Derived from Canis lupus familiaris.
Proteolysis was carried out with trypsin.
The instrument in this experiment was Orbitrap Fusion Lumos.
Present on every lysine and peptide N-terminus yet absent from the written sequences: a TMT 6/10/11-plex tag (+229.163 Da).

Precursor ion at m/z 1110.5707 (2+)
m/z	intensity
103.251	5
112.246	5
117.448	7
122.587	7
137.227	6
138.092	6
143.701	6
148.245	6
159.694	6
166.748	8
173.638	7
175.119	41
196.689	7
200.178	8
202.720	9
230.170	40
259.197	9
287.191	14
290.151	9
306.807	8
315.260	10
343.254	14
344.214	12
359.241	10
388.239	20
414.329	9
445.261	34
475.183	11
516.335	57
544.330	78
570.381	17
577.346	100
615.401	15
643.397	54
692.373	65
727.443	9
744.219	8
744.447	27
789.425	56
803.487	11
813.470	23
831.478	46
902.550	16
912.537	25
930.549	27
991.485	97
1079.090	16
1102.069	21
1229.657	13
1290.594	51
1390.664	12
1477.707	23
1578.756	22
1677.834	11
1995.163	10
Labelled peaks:
175.119 → y1
230.170 → tag ion
259.197 → a1
287.191 → b1
290.151 → int(FAA)
359.241 → y3
388.239 → b2
445.261 → b3
475.183 → int(PDDF)
516.335 → a4
544.330 → b4
577.346 → y5
615.401 → a5
643.397 → b5
692.373 → y6
744.447 → b6
803.487 → a7
813.470 → b7-18
831.478 → b7
902.550 → a8
912.537 → b8-18
930.549 → b8
991.485 → y9
1229.657 → b11
1290.594 → y12
First choice: GTGVVTSVPSDSPDDFAALR
Match probability: 99%
Close rivals: none
Mods: only the fixed ones; Chemical formula: C93[13C]4H155N24[15N]O34; Calculated mass: 2219.1273 Da; Error: -0.2 ppm; Explained intensity: 72%; Source protein: Leucine--tRNA ligase, cytoplasmic (LARS1, A0A8C0QPR1); Residues: 385-404; Protein's organism: Canis lupus